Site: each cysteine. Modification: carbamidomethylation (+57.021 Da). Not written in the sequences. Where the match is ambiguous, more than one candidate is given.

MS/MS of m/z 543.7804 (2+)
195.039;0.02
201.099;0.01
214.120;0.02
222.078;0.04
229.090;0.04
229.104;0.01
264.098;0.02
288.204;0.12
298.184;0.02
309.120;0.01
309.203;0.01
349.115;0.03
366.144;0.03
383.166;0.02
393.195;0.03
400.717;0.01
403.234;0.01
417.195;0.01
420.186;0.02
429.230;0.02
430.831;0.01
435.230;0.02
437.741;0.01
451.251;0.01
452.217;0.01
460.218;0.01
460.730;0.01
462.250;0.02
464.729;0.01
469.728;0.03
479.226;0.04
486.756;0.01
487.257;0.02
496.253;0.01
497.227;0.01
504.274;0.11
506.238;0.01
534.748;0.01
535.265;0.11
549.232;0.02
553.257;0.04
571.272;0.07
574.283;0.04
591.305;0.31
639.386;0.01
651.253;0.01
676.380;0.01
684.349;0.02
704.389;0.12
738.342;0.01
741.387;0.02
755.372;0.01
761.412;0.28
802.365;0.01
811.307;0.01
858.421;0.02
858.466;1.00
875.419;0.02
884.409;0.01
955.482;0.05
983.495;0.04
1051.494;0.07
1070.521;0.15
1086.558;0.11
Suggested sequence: NNPGLSTDLR
How sure: confident, 99%
Lower-ranked matches: -
Modifications: none; Calculated monoisotopic mass: 1085.5465 Da; Share of listed intensity explained: 70%; Protein: Phosphatidylinositol 3-kinase VPS34 (VPS34, P22543); Location: 234-243; Organism: Saccharomyces cerevisiae; Order not shown by the fragments: L9-R10
Annotation: 858.466 -> y8 | 591.305 -> y5 | 761.412 -> y7 | 704.389 -> y6 | 288.204 -> y2 | 504.274 -> y4 | 535.265 -> prec-NH3++ | 571.272 -> internal-PGLSTD | 955.482 -> y9-NH3 | 229.090 -> b2 | 574.283 -> y5-NH3 | 479.226 -> b5-NH3 | 366.144 -> b4-NH3 | 487.257 -> y4-NH3 | 383.166 -> b4 | 496.253 -> b5 | 309.120 -> b3-NH3 | 403.234 -> y3 | 417.195 -> internal-LSTD | 486.756 -> y9++ | 201.099 -> a2

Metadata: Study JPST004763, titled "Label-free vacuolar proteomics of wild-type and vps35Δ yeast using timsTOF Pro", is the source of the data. Taxon: Saccharomyces cerevisiae. Sample conditions: strain: BY4741; material: isolated vacuoles; genotype: wild type; time: stationary phase. The protein sample was treated with trypsin for digestion. Instrument used: timsTOF Pro.